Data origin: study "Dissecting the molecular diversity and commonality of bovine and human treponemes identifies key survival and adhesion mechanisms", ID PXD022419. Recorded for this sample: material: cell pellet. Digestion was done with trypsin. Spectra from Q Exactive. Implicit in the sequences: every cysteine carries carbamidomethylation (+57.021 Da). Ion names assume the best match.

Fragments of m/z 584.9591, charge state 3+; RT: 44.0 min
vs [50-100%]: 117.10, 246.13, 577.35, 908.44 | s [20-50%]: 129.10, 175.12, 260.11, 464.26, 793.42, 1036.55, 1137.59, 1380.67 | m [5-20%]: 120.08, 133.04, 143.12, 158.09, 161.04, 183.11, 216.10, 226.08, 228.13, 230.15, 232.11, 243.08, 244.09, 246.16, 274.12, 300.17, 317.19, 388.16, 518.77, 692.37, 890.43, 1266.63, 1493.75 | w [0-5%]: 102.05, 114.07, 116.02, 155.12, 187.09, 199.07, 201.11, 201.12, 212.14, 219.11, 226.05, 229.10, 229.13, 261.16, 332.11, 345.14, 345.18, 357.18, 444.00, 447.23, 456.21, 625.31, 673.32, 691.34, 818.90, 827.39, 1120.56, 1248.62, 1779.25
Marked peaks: y1 +R at 175.12; y2 +A at 246.16; y3 +A at 317.19; y4 +F at 464.26; y5 +I at 577.35; y6 +D at 692.37; y7 +T at 793.42; y8 +D at 908.44; y9 +K at 1036.55; y9++ at 518.77; y10 +T at 1137.59; y11 +E at 1266.63; y12 +N at 1380.67; y13 +I at 1493.75; y14++ +C at 827.39; b2 +VC at 260.11; y1-NH3 at 158.09; y2-NH3 at 229.13; y3-NH3 at 300.17; y4-NH3 at 447.23; y8-H2O at 890.43; y10-NH3 at 1120.56; y11-H2O at 1248.62; y11-NH3++ at 625.31; a2 at 232.11; int(TK-H2O) at 212.14; int(NE-CO) at 216.10; int(FA) at 219.11; int(NE-H2O) at 226.08; int(IN) at 228.13; int(TK) at 230.15; int(NE) at 244.09; int(CI-CO) at 246.13; int(IF) at 261.16; int(CI) at 274.12; int(DTD) at 332.11; int(NET) at 345.14; int(TKD) at 345.18; int(INE) at 357.18; int(CIN) at 388.16; Imm-E at 102.05; Imm-F at 120.08; Imm-C(cam) at 133.04
Match: VCINETKDTDIFAAR
Certainty: 99%
PTMs: only the fixed ones
Elemental formula: C74H121N21O26S
Monoisotopic mass: 1751.8512 Da
Mass error: +2.4 ppm
Share of listed intensity explained: 79%
Cleavages seen: 14 of 14
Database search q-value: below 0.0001
Protein match: Electron transport complex, RnfABCDGE type, G subunit (rnfG, A0A0B7GRV7)
Observed mass: 1751.855 Da
Order taken from the database: none